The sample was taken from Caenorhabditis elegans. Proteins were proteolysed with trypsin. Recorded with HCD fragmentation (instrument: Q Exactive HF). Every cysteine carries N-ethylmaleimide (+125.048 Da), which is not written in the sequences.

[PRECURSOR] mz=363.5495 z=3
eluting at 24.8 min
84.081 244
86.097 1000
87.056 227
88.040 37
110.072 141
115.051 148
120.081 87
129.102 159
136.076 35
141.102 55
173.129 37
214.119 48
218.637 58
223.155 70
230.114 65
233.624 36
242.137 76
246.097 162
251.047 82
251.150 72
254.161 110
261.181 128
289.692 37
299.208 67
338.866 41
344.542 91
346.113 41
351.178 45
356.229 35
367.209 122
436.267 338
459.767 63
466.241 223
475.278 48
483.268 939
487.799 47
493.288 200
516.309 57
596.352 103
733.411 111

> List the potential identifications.
LK(+114.04)HIPRPN
Assignment confidence: 98%

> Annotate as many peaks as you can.
86.10 -> immonium L/I; 87.06 -> immonium N; 110.07 -> immonium H; 115.05 -> y1-H2O; 223.16 -> int(HI-CO); 230.11 -> y2; 233.62 -> y4-NH3^2; 242.14 -> y4^2; 251.15 -> int(HI); 254.16 -> int(PR); 356.23 -> b2; 367.21 -> y6^2; 466.24 -> y4-NH3; 475.28 -> b3-H2O; 483.27 -> y4; 493.29 -> b3; 596.35 -> y5; 733.41 -> y6

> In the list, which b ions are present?
b2 and b3.